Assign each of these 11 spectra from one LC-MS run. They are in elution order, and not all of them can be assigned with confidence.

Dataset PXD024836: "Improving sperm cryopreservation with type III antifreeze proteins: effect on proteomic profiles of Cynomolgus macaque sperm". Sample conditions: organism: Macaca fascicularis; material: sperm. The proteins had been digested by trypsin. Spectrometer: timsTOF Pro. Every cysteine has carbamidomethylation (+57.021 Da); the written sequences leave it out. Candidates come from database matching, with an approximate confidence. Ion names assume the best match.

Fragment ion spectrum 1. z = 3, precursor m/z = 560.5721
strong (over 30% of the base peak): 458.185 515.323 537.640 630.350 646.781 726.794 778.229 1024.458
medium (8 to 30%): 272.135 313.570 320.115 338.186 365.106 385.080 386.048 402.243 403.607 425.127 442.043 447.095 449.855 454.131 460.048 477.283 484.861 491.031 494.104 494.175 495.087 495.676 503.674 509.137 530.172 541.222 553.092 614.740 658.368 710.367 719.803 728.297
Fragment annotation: y3 = 402.243; y4 = 515.323; y5 = 630.350; y8 = 1024.458; y10^2+ = 646.781; y11^2+ = 726.794; y2-17 = 272.135; b5-17^2+ = 320.115
Top hit: NLCHMD(-h2o)CHDLLNR (confidence 85%)
Mods: dehydration on D6
Calculated mass: 1678.7126 Da
Matched intensity: 35%

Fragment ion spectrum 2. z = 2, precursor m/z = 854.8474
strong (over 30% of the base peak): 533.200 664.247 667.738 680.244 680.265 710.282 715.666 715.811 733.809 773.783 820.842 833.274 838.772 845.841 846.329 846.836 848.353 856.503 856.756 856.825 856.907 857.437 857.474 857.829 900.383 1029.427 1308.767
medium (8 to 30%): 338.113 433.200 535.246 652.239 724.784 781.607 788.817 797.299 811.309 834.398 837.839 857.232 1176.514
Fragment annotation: y4 = 535.246; y7 = 900.383; y8 = 1029.427; y9 = 1176.514; b4 = 533.200; b5 = 680.265; b10^2+ = 667.738; y12-17^2+ = 788.817; prec-18^2+ = 845.841; prec-17^2+ = 846.329; prec-17^2+ isotope = 846.836
Top hit: DECKFEHNNCLDK (confidence 65%)

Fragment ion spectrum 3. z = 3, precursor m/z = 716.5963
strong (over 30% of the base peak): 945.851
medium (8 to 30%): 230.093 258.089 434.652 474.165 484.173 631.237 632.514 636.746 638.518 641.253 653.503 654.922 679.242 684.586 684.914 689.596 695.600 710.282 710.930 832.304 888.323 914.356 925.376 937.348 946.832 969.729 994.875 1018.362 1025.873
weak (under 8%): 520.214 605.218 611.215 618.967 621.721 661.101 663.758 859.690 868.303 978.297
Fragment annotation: y7 = 888.323; y16^2+ = 945.851; y17^2+ = 1025.873; b2 = 258.089; b7 = 868.303; b7^2+ = 434.652; y8-64 = 925.376; y16-17^2+ = 937.348; b11-18^2+ = 621.721; a2 = 230.093; prec-17^3+ = 710.930; int(PDTCH) = 611.215
Top hit: PCPDTCHSGFTGM(ox)FCSDR (confidence 60%)

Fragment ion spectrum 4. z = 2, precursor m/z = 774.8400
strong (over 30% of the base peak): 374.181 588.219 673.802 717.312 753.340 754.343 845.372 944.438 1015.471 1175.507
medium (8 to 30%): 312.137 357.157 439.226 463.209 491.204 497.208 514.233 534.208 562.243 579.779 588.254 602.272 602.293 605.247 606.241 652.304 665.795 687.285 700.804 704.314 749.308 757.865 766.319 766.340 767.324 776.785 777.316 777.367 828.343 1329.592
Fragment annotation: y3 = 439.226; y4 = 602.293; y5 = 717.312; y6 = 845.372; y7 = 944.438; y8 = 1015.471; y9 = 1175.507; y9^2+ = 588.254; y10^2+ = 673.802; b3 = 374.181; b4 = 534.208; b5 = 605.247; b6 = 704.314; y6-17 = 828.343; y11-17^2+ = 700.804; b3-17 = 357.157; b5-17 = 588.219; b6-17 = 687.285
Top hit: MAK(carb)CAVQDYTYR (confidence 85%)
Mods: carbamylation on K3
Calculated mass: 1547.6861 Da
Matched intensity: 67%

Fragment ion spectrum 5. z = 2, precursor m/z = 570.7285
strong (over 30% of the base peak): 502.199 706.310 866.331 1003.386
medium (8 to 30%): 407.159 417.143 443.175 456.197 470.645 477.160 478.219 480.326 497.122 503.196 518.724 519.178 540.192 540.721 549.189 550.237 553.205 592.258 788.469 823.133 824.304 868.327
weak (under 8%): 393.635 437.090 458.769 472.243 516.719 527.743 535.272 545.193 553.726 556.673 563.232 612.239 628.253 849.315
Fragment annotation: y4 = 478.219; y5 = 592.258; y6 = 706.310; y7 = 866.331; y8 = 1003.386; y8^2+ = 502.199; b4 = 549.189; y7-17 = 849.315; b3-18 = 417.143; a3 = 407.159
Top hit: HHCNNSTDR (confidence 99%)
Mods: only the fixed ones
Calculated mass: 1139.4527 Da
Matched intensity: 49%

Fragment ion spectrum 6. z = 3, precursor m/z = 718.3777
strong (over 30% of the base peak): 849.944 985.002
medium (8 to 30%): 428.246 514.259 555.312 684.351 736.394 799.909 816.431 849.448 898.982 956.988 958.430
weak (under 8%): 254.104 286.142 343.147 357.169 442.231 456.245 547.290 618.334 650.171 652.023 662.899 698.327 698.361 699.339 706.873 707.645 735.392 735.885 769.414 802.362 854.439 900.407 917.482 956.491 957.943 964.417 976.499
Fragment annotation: y5 = 547.290; y6 = 618.334; y8 = 816.431; y9 = 917.482; y13^2+ = 706.873; y14^2+ = 735.392; y15^2+ = 799.909; y16^2+ = 849.448; y17^2+ = 898.982; y18^2+ = 956.491; y19^2+ = 985.002; b4 = 357.169; b5 = 456.245; b6 = 555.312; b7 = 684.351; y13-17^2+ = 698.361; y19-17^2+ = 976.499; a5 = 428.246; y16^2+ isotope = 849.944; y18^2+ isotope = 956.988
Top hit: AIGDVVEGRPELTPTAIMAGR (confidence 90%)
Mods: none
Calculated mass: 2152.1310 Da
Matched intensity: 74%

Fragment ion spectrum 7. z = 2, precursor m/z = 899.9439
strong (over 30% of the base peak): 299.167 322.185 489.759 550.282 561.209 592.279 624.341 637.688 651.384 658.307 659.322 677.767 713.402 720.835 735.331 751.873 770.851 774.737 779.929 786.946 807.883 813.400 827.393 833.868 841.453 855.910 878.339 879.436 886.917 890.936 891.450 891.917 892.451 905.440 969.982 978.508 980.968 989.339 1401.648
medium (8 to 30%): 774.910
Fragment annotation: y7 = 841.453; y8 = 978.508; y8^2+ = 489.759; y11 = 1401.648; y13^2+ = 807.883; b3 = 299.167; b6 = 658.307; y14-17^2+ = 855.910; b10-17^2+ = 592.279; prec-18^2+ = 890.936; int(HAL) = 322.185; int(EMYH) = 561.209
Top hit: ALNVEMYHEIMHALK (confidence 75%)

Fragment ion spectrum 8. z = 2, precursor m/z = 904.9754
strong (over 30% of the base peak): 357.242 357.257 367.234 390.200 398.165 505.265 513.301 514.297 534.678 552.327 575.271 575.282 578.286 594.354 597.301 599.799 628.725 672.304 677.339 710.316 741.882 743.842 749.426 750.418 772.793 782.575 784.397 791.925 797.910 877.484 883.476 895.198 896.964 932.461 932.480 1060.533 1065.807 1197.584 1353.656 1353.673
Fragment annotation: y3 = 357.242; y9 = 932.480; y10 = 1060.533; y11 = 1197.584; y13 = 1353.673; y13^2+ = 677.339; y15^2+ = 797.910; b5 = 513.301; b7 = 749.426; b8 = 877.484; b6-18 = 594.354
Top hit: TLLQGVHQGAGFQDIPK (confidence 90%)
Mods: none
Calculated mass: 1807.9581 Da
Matched intensity: 32%

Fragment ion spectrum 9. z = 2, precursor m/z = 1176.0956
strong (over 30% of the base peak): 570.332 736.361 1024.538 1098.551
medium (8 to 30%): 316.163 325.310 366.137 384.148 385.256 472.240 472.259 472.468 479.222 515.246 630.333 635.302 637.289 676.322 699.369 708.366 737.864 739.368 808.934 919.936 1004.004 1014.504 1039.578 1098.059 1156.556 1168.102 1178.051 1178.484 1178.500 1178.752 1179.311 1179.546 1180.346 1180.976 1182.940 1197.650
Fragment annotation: y3 = 385.256; y6 = 570.332; y7 = 699.369; y10 = 1039.578; y12 = 1197.650; y21^2+ = 1098.059; b5 = 472.259; b6 = 635.302; b7 = 736.361; a7 = 708.366; int(PAF) = 316.163; int(PAFY) = 479.222
Top hit: GVPAFYTPTGYGTLVQEGGAPIR (confidence 90%)
Mods: none
Calculated mass: 2350.1957 Da
Matched intensity: 33%

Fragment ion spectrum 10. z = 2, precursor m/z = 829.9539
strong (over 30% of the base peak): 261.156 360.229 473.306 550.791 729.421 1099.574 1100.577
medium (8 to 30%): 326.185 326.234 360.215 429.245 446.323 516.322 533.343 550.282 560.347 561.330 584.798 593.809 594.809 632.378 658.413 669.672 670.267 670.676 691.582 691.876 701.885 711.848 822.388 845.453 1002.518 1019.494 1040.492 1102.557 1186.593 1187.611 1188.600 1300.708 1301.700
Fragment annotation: y6 = 632.378; y7 = 729.421; y10 = 1002.518; y11 = 1099.574; y11^2+ = 550.282; y12 = 1186.593; y12^2+ = 593.809; b2 = 261.156; b3 = 360.229; b4 = 473.306; b5 = 560.347; y12-18^2+ = 584.798; y11 isotope = 1100.577
Top hit: IFVLSPSADPMAGLLK (confidence 90%)
Mods: none
Calculated mass: 1657.9113 Da
Matched intensity: 56%

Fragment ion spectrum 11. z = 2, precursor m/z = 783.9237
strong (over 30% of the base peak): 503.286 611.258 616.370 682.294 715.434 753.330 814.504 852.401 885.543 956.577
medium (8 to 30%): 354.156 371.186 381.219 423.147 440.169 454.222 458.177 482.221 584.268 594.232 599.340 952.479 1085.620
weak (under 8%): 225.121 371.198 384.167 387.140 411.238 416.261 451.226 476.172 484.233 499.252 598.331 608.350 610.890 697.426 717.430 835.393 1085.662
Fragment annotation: y3 = 416.261; y4 = 503.286; y5 = 616.370; y6 = 715.434; y7 = 814.504; y8 = 885.543; y9 = 956.577; y10 = 1085.620; b2 = 225.121; b3 = 354.156; b4 = 482.221; b5 = 611.258; b6 = 682.294; b7 = 753.330; b8 = 852.401; y5-17 = 599.340; y6-18 = 697.426; y11-18^2+ = 598.331; b5-17 = 594.232; a4 = 454.222; int(IEQ) = 371.186
Top hit: (pyro)-EIEQEAAVVLSQLR (confidence 75%)